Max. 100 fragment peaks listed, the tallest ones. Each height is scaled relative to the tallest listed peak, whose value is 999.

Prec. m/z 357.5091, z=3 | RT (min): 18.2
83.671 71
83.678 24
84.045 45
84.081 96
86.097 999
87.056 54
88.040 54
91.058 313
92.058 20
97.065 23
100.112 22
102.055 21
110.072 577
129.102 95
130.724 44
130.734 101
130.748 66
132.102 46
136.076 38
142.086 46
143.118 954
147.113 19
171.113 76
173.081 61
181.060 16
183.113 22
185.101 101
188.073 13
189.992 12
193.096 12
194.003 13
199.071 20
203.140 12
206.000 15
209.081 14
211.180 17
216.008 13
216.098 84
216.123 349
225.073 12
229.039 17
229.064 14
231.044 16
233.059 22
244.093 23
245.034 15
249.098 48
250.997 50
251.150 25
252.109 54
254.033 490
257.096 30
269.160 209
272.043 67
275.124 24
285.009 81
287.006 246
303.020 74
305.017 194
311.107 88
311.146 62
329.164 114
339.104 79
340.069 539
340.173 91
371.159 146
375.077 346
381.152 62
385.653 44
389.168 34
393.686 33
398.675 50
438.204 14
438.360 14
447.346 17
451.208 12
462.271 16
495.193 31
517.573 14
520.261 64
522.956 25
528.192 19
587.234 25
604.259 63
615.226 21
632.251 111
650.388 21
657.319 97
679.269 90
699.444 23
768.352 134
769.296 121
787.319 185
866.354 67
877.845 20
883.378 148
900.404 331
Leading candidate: GLNEHNHHL (99%)
Modified residues: none
Monoisotopic mass: 1069.5053 Da
Explained intensity: 42%
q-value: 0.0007
Explained peaks: 86.097 imm. L/I; 143.118 a2; 110.072 imm. H; 900.404 y7; 269.160 y2; 883.378 y7-NH3; 768.352 y6-H2O; 329.164 y5^2; 657.319 y5; 171.113 b2; 520.261 y4; 381.152 int(NEH); 87.056 imm. N; 132.102 y1; 84.045 imm. E-H2O; 389.168 int(HNH); 393.686 y6^2; 495.193 int(NEHN); 251.150 y2-H2O; 102.055 imm. E

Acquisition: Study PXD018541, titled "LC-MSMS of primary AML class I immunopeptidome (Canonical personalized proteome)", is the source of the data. This one is from Homo sapiens. Experimental condition: material: leukemic blasts; clinical group: acute myeloid leukemia; extract: MHC class I peptides. Digestion protocol: none (no protease). Acquisition instrument: Q Exactive HF.